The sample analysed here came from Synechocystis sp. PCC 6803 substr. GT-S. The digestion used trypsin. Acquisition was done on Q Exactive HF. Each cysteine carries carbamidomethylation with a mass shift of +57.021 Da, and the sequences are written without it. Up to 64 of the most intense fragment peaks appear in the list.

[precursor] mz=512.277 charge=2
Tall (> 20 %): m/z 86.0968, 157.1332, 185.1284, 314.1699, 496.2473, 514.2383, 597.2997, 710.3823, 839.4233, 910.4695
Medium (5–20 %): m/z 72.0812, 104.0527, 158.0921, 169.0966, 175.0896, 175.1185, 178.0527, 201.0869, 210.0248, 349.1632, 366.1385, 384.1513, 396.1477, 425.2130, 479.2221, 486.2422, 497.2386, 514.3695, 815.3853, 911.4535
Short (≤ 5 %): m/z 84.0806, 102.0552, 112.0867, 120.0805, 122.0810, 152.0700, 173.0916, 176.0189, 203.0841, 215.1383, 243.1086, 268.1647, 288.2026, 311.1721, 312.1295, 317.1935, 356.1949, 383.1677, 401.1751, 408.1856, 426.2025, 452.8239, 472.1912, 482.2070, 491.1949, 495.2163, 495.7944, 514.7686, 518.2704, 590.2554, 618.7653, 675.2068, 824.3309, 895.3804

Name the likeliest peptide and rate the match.
  IAELTASYR - 0.99

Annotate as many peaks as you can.
175.1185 is y1; 425.2130 is y3; 496.2473 is y4; 597.2997 is y5; 710.3823 is y6; 839.4233 is y7; 910.4695 is y8; 185.1284 is b2; 314.1699 is b3; 158.0921 is y1-NH3; 408.1856 is y3-NH3; 479.2221 is y4-NH3; 157.1332 is a2; 173.0916 is int(TA); 201.0869 is int(AE); 215.1383 is int(LT); 86.0968 is imm. L/I; 102.0552 is imm. E; 112.0867 is imm. R-NH3

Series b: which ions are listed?
b2 and b3.

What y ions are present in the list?
y1, y3, y4, y5, y6, y7 and y8.